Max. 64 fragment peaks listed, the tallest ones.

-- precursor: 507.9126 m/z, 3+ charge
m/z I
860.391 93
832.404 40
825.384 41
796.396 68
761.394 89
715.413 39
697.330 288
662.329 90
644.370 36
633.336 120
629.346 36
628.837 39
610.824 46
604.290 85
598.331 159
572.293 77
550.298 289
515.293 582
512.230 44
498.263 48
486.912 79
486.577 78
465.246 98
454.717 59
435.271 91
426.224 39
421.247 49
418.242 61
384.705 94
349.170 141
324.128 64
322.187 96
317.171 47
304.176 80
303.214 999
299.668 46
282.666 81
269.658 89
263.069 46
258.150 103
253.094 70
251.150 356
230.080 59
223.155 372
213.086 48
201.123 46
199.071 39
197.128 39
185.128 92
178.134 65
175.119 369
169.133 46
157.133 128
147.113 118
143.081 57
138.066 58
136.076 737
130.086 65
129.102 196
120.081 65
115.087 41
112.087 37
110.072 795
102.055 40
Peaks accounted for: 175.12 = y1, 303.21 = y2, 418.24 = y3, 515.29 = y4, 258.15 = y4^2, 662.33 = y5, 825.38 = y6, 251.15 = b2, 322.19 = b3, 435.27 = b4, 550.30 = b5, 697.33 = b6, 349.17 = b6^2, 860.39 = b7, 498.26 = y4-NH3, 598.33 = y5-CH4SO, 761.39 = y6-CH4SO, 304.18 = b3-H2O, 633.34 = b6-CH4SO, 796.40 = b7-CH4SO, 223.16 = a2, 832.40 = a7, 486.58 = precursor-CH4SO^3, 157.13 = LA-CO internal, 185.13 = LA internal, 213.09 = PD internal, 263.07 = DM[Oxidation] internal, 110.07 = Imm-H, 112.09 = Imm-R-NH3, 136.08 = Imm-Y, 486.91 = precursor-CH4SO^3+i
Suggested sequence: HLALDM[Oxidation]YM[Oxidation]PDKR
How sure: 99%
Modified residues: oxidation on M6 and oxidation on M8
Error: +2.9 ppm
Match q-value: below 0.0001
Source protein: Large ribosomal subunit protein uL6 (RpL9, P50882)
Position in protein: 40-51
Species: Drosophila melanogaster

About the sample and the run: Taxonomy: Drosophila melanogaster. Protease used: trypsin. The instrument in this experiment was Q Exactive; ions were fragmented by HCD.